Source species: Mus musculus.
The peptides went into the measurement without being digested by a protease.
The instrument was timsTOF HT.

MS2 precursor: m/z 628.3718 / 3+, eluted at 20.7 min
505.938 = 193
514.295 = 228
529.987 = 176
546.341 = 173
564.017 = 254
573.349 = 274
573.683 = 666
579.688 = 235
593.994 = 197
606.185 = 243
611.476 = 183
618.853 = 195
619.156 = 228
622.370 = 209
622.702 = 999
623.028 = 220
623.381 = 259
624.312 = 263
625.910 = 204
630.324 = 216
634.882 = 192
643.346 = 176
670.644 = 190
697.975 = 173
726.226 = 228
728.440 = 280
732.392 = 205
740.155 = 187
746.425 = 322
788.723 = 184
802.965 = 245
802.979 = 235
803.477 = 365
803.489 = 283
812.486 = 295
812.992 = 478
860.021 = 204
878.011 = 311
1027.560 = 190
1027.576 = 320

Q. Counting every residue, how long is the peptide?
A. The peptide is 16 residues long.

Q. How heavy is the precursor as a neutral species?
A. A neutral mass of 1882.094 Da follows from (m/z − 1.00728) × 3.

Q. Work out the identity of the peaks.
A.
ion	m/z
y9++	514.295
b11++	618.853
p-H2O+++	622.370
p-NH3+++	622.702
y11++	634.882
b6	728.440
b13++	746.425
b14++	802.979
y14-H2O++	803.477
y14++	812.486
y14++ iso1	812.992
y15++	878.011
y9	1027.576

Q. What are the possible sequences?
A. KMLKNLKEGGHRVLIF, probability 0.99

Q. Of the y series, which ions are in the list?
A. y9, y11, y14 and y15.

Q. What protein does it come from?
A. Chromodomain-helicase-DNA-binding protein 4 (Chd4, Q6PDQ2), residues 1050 to 1065.

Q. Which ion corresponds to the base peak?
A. m/z 622.702 is due to p-NH3+++, that is, the whole peptide after loss of ammonia.